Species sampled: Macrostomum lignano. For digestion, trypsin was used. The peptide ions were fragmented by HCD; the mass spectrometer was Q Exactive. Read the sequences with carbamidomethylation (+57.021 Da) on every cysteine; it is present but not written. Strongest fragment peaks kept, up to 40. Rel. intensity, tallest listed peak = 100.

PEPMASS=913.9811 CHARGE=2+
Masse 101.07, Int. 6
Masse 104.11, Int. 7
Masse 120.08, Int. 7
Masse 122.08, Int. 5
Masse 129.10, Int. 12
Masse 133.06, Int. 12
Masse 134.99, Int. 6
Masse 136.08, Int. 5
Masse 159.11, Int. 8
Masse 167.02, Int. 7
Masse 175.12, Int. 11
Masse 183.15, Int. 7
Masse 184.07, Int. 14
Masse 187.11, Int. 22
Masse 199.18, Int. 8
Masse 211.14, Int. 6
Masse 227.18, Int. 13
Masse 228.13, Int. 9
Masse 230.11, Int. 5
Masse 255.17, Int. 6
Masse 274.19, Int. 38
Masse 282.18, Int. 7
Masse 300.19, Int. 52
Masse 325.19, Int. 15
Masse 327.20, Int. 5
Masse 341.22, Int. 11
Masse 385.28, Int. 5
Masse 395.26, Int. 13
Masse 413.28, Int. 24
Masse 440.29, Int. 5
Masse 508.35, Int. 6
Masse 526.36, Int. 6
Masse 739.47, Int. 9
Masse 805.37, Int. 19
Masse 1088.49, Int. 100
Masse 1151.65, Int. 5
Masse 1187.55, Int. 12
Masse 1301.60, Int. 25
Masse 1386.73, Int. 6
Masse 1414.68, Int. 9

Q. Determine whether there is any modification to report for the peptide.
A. No reportable modification.

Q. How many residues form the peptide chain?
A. 17 residues.

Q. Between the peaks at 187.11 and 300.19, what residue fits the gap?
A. Delta = 113.08; match: leucine or isoleucine (L/I) (residue mass 113.08).

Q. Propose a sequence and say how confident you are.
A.
1. SVILLNVPADAEESDVR - firm, 99%

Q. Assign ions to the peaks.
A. 175.12 y1, 274.19 y2, 805.37 y7, 1088.49 y10, 1187.55 y11, 1301.60 y12, 1414.68 y13, 187.11 b2, 300.19 b3, 413.28 b4, 526.36 b5, 739.47 b7, 282.18 b3-H2O, 395.26 b4-H2O, 508.35 b5-H2O, 159.11 a2, 385.28 a4, 199.18 int IL-CO, 227.18 int IL, 228.13 int LN, 327.20 int LNV, 341.22 int LLN, 440.29 int LLNV

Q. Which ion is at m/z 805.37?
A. The ion observed at m/z 805.37 is y7. It represents the last 7 residues (AEESDVR), charge 1+.